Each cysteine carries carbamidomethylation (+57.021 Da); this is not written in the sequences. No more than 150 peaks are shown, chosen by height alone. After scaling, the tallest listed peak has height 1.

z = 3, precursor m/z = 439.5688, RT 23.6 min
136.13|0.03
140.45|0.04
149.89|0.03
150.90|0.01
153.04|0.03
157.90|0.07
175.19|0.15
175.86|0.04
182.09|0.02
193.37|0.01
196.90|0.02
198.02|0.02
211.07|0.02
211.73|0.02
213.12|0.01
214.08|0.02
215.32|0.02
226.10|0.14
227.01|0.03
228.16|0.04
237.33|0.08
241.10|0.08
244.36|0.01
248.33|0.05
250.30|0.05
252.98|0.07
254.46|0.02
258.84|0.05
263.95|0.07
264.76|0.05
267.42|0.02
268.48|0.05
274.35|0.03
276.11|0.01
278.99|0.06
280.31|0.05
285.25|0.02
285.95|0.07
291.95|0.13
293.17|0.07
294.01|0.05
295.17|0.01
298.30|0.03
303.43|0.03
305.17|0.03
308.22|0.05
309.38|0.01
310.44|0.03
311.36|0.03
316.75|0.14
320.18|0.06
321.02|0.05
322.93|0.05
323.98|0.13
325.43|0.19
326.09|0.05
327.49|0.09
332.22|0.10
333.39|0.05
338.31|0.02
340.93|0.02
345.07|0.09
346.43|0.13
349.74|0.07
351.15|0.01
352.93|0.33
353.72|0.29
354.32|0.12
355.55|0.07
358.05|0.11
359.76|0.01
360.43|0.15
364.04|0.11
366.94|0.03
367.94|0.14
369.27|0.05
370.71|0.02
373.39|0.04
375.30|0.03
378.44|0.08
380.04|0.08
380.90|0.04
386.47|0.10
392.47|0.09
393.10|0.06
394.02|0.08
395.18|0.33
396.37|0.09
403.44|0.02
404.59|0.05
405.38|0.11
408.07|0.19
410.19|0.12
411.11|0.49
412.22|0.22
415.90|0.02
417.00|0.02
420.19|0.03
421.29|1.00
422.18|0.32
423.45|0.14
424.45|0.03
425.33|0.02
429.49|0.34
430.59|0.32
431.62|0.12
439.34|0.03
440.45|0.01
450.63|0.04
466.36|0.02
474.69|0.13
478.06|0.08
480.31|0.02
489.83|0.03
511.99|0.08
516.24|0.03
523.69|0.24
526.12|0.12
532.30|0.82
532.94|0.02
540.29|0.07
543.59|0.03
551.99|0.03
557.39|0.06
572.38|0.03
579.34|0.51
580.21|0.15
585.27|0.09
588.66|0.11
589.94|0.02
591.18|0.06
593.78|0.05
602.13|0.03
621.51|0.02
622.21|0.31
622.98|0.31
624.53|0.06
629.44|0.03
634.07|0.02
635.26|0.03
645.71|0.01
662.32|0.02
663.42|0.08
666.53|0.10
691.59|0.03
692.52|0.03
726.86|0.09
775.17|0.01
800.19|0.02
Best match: ASLDSPENSKLR [0.75]
Measured neutral mass: 1315.685 Da
Peak annotations: [(175.19, "y1"), (408.07, "b8(2+)"), (523.69, "y9(2+)")]

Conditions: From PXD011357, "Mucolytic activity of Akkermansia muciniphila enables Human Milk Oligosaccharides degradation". organism=Akkermansia muciniphila ATCC BAA-835. Sample details: strain: Muc T (ATCC BAA-835); material: cells; genotype: wild type; medium: basal medium with 0.5% purified mucin; time: 15 h. The peptides result from digestion with trypsin. Data were collected with CID fragmentation on LTQ Orbitrap. Expect fragment mass errors of up to 0.5 m/z.